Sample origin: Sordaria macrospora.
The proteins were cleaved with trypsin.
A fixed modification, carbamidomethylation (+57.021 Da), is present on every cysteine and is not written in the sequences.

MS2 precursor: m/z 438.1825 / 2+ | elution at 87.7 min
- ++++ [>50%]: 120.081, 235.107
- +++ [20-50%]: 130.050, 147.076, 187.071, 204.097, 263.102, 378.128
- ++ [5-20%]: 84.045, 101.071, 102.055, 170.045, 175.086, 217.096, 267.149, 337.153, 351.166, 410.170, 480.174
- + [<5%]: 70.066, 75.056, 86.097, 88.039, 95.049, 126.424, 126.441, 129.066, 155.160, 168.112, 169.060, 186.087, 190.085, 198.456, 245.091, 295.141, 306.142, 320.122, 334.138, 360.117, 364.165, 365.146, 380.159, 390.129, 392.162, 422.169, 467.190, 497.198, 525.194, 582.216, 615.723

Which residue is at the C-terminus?
Glutamine [Q].

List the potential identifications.
DFDFFGQ (very likely, 95%)

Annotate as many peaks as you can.
y1: 147.076
y2: 204.097
y3: 351.166
b2: 263.102
b3: 378.128
b4: 525.194
y1-H2O: 129.066
y1-NH3: 130.050
y2-H2O: 186.087
y2-NH3: 187.071
y3-NH3: 334.138
b2-H2O: 245.091
b3-H2O: 360.117
a1: 88.039
a2: 235.107
int(FF-CO): 267.149
int(FF): 295.141
int(FDF): 410.170
int(DFFG): 467.190
imm. Q-NH3: 84.045
imm. Q: 101.071
imm. F: 120.081

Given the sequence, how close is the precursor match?
m/z calculated: 438.1821. Resulting error: +0.8 ppm.